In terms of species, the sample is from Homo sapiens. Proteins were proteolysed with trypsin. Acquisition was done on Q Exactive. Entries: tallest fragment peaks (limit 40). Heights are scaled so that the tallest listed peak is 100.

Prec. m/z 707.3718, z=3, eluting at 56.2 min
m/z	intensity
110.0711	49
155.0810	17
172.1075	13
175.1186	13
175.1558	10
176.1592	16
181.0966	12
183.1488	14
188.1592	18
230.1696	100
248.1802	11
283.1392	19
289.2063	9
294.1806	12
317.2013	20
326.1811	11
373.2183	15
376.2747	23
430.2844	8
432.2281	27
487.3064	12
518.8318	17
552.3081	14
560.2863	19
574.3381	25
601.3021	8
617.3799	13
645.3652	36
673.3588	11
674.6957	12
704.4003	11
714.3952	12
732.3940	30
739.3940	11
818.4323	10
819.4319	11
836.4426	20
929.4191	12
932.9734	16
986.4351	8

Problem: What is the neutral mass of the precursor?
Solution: 2119.094 Da, found by subtracting 1.00728 from the m/z and multiplying the difference by 3.

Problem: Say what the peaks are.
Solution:
* 376.27 = y1 +K(+229.16)
* 518.83 = y5++
* 317.20 = b1 +(+229.16)-S
* 432.23 = b2 +D
* 560.29 = b4 +AG
* 289.21 = a1
* 230.17 = tag ion

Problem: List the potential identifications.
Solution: (+229.16)-SDAGLES(+79.97)DTAMK(+229.16)K(+229.16)
P(correct): 0.90
Lower-ranked matches: (+229.16)-SDAGLESDT(+79.97)AMK(+229.16)K(+229.16), probability 0.05

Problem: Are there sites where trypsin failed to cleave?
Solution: 1: after K12.

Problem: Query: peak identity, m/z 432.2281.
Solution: m/z 432.2281: b2, the first 2 residues (SD), charge 1+.

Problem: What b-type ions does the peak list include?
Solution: b1, b2 and b4.

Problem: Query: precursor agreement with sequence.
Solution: theoretical_mz=707.3686; error=+4.5 ppm.